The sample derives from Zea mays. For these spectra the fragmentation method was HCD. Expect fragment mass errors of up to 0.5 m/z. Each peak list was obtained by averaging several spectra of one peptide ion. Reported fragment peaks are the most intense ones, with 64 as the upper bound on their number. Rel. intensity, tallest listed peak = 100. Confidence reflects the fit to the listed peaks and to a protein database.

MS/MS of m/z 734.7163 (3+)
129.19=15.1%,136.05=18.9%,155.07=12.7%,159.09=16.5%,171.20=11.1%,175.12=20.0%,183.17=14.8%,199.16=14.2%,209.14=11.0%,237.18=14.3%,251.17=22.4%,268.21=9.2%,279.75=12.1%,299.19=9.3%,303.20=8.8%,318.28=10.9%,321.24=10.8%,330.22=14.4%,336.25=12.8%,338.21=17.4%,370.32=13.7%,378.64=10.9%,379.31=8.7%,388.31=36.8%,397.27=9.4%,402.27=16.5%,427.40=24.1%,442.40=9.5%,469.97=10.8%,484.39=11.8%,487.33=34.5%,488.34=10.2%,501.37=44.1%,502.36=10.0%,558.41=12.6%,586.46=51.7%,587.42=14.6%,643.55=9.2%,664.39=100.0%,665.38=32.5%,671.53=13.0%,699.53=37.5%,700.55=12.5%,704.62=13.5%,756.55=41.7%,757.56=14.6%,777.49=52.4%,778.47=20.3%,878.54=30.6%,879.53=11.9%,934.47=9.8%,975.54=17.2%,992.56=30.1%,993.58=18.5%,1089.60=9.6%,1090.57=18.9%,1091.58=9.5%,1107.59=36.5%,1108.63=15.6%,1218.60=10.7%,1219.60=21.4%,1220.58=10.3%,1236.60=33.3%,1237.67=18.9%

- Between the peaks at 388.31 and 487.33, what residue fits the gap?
  For a gap of 99.02, the match is valine (V), with residue mass 99.07.

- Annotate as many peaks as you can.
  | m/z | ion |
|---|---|
| 175.12 | y(1)+ +R |
| 338.21 | y(2)+ +Y |
| 501.37 | y(3)+ +Y |
| 664.39 | y(4)+ +Y |
| 777.49 | y(5)+ +I |
| 878.54 | y(6)+ +T |
| 992.56 | y(7)+ +N |
| 1107.59 | y(8)+ +D |
| 1236.60 | y(9)+ +E |
| 388.31 | b(3)+ +IHH |
| 487.33 | b(4)+ +V |
| 586.46 | b(5)+ +V |
| 699.53 | b(6)+ +I |
| 756.55 | b(7)+ +G |
| 427.40 | b(8)++ +P |
| 321.24 | y(2)-NH3+ |
| 975.54 | y(7)-NH3+ |
| 1089.60 | y(8)-H2O+ |
| 1090.57 | y(8)-NH3+ |
| 1218.60 | y(9)-H2O+ |
| 1219.60 | y(9)-NH3+ |
| 370.32 | b(3)-H2O+ |
| 704.62 | b(13)-H2O++ |
| 558.41 | a(5)+ |
| 671.53 | a(6)+ |
| 251.17 | b(2)+ or y(3)++ |
| 136.05 | imm(Y) |
| 488.34 | b(4)+ 13C |
| 502.36 | y(3)+ 13C |
| 587.42 | b(5)+ 13C |
| 665.38 | y(4)+ 13C |
| 700.55 | b(6)+ 13C |
| 757.56 | b(7)+ 13C |
| 778.47 | y(5)+ 13C |
| 879.53 | y(6)+ 13C |
| 993.58 | y(7)+ 13C |
| 1091.58 | y(8)-NH3+ 13C |
| 1108.63 | y(8)+ 13C |
| 1220.58 | y(9)-NH3+ 13C |
| 1237.67 | y(9)+ 13C |

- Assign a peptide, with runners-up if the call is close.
  IHHVVIGPLEDNTIYYYR
Reliability: almost certain, 99%